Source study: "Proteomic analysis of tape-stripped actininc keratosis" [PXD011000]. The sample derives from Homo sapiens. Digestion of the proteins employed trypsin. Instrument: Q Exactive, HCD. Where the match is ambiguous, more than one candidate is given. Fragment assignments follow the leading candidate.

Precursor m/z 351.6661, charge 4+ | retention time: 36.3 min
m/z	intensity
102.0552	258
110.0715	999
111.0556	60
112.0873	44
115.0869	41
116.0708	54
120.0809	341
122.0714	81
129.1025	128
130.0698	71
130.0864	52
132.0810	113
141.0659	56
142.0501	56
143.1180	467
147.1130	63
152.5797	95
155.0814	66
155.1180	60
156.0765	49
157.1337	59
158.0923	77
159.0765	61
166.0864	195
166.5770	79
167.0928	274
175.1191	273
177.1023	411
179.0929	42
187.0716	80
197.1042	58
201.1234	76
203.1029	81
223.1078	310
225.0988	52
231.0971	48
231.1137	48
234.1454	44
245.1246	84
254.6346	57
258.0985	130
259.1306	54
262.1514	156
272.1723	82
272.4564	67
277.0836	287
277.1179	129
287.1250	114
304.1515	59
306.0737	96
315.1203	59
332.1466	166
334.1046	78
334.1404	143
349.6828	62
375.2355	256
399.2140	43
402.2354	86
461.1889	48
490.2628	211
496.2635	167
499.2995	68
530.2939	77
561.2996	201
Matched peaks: 175.1191 y_1 +R, 262.1514 y_2 +S, 375.2355 y_3 +I, 490.2628 y_4 +D, 561.2996 y_5 +A, 349.6828 y_6^2 +H, 332.1466 b_2 +(cam)-HH, 166.5770 b_2^2, 461.1889 b_3 +E, 231.0971 b_3^2, 158.0923 y_1-NH3, 245.1246 y_2-NH3, 167.0928 a_1, 304.1515 a_2, 102.0552 imm(E), 110.0715 imm(H), 112.0873 imm(R-NH3)
Interpretation: (cam)-HHEASSHADISR (0.45) or HH(cam)EASSHADISR (0.15) or H(cam)HEASSHADISR (0.15)
Measured neutral mass: 1402.635 Da